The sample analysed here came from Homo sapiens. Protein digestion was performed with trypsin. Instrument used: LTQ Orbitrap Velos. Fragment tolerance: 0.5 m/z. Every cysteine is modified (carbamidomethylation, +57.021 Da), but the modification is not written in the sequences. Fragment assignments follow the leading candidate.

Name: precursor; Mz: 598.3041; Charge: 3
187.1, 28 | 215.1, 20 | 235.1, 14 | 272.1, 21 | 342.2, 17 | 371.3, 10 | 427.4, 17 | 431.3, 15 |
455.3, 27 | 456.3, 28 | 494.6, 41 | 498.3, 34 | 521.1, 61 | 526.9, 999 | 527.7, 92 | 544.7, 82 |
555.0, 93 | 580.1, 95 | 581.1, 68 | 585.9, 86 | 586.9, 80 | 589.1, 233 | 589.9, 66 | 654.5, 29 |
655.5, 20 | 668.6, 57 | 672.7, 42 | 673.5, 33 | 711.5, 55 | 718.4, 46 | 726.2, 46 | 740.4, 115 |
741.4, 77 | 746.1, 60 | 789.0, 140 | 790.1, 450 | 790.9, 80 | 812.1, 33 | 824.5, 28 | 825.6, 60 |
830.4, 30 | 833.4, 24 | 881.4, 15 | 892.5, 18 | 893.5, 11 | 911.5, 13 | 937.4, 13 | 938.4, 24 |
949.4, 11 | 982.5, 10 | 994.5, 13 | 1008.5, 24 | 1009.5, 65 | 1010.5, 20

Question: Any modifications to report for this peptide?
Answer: Yes, a heavy SILAC label on K7 and a heavy SILAC label on R15.

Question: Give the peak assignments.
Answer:
272.1 → y2 +SR(+10)
498.3 → y4 +PE
555.0 → y5 +G
718.4 → y6 +Y
833.4 → y7 +D
790.1 → y13++
526.9 → y13+++
187.1 → a2

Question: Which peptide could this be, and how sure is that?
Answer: TLPHFIK(+8)DDYGPESR(+10) (0.99)

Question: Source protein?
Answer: DNA-directed RNA polymerase II subunit RPB1 (POLR2A, P24928), residues 806 to 820.

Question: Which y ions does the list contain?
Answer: y2, y4, y5, y6, y7 and y13.